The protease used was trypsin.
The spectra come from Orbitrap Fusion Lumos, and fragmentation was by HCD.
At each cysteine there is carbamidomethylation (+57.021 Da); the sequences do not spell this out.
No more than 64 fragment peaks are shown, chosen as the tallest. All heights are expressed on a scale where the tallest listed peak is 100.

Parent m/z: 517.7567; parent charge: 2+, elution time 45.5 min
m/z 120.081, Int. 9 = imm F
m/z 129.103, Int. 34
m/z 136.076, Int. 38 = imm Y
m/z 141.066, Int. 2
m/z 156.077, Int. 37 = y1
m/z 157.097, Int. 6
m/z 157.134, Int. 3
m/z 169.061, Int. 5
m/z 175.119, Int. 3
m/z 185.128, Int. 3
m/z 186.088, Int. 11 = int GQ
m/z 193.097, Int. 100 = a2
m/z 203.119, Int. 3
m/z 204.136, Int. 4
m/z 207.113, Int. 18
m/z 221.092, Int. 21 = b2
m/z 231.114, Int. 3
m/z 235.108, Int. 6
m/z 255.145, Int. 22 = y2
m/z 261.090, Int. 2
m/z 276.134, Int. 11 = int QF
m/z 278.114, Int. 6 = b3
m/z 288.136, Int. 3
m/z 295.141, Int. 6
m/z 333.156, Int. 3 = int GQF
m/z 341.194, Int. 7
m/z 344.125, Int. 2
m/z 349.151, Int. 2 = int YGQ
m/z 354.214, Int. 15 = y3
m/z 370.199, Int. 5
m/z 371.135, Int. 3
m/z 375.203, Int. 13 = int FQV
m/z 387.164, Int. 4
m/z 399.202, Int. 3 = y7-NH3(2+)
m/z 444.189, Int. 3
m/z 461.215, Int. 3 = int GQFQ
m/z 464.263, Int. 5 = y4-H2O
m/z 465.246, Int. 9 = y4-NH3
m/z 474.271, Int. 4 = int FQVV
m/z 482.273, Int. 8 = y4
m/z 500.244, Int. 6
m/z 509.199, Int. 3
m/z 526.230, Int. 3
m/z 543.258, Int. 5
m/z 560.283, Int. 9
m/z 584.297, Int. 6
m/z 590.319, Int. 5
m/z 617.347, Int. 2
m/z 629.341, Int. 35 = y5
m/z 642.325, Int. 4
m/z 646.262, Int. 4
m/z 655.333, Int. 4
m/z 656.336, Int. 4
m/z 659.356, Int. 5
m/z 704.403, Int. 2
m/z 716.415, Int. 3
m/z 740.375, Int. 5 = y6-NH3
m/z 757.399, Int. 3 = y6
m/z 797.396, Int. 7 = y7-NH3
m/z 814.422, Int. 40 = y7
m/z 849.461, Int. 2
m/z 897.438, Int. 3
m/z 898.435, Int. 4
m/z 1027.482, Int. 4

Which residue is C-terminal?
Histidine, H.

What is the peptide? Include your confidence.
GYGQFQVVH
Match confidence: 0.99

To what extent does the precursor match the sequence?
The error is +0.7 ppm relative to the theoretical m/z of 517.7563.

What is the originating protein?
NADP(+)-dependent formate dehydrogenase subunit alpha (fdhA, P77908), residues 766 to 774 (shared; other genes: 1).

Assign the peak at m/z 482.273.
The signal at m/z 482.273 is annotated y4: the last 4 residues (QVVH), charge 1+.

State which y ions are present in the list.
y1, y2, y3, y4, y5, y6 and y7.